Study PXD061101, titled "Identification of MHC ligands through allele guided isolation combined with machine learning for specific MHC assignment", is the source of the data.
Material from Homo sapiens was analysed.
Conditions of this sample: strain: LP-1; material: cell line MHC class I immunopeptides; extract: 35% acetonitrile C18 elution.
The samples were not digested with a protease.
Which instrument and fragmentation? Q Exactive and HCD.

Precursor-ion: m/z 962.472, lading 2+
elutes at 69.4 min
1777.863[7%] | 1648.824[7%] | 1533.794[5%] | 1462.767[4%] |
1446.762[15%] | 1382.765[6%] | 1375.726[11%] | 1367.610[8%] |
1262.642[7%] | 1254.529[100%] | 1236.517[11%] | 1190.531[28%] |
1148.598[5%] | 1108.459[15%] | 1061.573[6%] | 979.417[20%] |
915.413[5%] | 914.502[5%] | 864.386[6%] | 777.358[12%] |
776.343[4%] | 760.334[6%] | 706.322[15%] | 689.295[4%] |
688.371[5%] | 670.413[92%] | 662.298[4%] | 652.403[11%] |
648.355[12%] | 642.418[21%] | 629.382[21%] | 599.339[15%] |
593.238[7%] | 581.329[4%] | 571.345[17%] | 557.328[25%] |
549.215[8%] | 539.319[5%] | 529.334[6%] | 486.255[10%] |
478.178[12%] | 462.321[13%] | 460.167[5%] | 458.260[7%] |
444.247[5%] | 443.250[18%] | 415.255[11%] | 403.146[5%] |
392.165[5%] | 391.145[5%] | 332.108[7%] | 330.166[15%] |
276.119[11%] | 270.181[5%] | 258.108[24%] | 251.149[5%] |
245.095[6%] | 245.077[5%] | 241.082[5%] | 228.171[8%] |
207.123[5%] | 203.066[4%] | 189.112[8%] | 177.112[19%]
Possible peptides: {"VKSEIIPM[Oxidation]FSNLASDEQ": 0.99}
Matched intensity: 72% | Backbone bonds with an ion: 13 of 16 | Species: Homo sapiens | Precursor neutral mass: 1922.929 Da | Order not fixed by the main ion series: V1-K2, S3-E4, P7-M8
Peak identities: {"internal SD": 203.066, "b(2)": 228.171, "internal DE": 245.077, "internal PM[Oxidation]": 245.095, "y(2)-H2O": 258.108, "y(2)": 276.119, "internal SEI": 330.166, "internal SDE": 332.108, "y(3)": 391.145, "internal PM[Oxidation]F": 392.165, "internal ASDE": 403.146, "internal SEII": 443.250, "b(4)": 444.247, "internal KSEI": 458.260, "y(4)-H2O": 460.167, "y(4)": 478.178, "a(5)": 529.334, "b(5)-H2O": 539.319, "y(5)": 549.215, "b(5)": 557.328, "internal PM[Oxidation]FSN": 593.238, "a(6)": 642.418, "b(6)-H2O": 652.403, "y(6)": 662.298, "b(6)": 670.413, "b(12)^2+": 688.371, "internal PM[Oxidation]FSNL": 706.322, "y(7)": 776.343, "b(8)": 914.502, "b(9)": 1061.573, "b(10)": 1148.598, "y(11)-CH4SO": 1190.531, "y(11)-H2O": 1236.517, "y(11)": 1254.529, "b(11)": 1262.642, "y(12)": 1367.610, "b(12)": 1375.726, "b(13)-CH4SO": 1382.765, "b(13)": 1446.762, "b(14)": 1533.794, "b(15)": 1648.824, "b(16)": 1777.863}